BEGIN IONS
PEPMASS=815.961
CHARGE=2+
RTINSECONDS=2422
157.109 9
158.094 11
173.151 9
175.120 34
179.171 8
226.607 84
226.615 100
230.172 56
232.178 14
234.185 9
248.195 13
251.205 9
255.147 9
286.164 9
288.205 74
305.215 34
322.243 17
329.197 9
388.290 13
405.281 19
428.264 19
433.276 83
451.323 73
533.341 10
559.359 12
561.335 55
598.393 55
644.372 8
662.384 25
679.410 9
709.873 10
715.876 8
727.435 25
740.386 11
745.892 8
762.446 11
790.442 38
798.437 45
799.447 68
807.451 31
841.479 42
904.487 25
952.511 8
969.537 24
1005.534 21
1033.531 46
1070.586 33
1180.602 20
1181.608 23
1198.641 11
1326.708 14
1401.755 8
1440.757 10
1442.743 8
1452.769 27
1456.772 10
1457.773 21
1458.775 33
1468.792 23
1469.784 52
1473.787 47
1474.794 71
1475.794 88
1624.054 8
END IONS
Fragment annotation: y1 = 451.323; y2 = 598.393; y3 = 727.435; y4 = 841.479; y5 = 969.537; y6 = 1070.586; y7 = 1198.641; b1 = 433.276; b2 = 561.335; b3 = 662.384; b4 = 790.442; b5 = 904.487; b6 = 1033.531; b7 = 1180.602; y5-NH3 = 952.511; b3-H2O = 644.372; a1 = 405.281; a2 = 533.341; a4 = 762.446; a6 = 1005.534; prec-NH3 2+ = 807.451; cleaved tag = 305.215; b7 isotope = 1181.608
Proposed peptide: (tmtpro)-QQTQNEFK(tmtpro)
ID confidence: high, 99%
Close rivals: none in contention
Share of listed intensity explained: 40%; Bond coverage: 7 of 7; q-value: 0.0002; Observed mass: 1629.907 Da

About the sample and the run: The analysed material came from Mus musculus. Sample details: run type: fraction series; material: neocortex; fraction: basic pH fraction 64. Enzyme used for proteolysis: trypsin. Fragmentation: HCD; instrument: Orbitrap Exploris 480.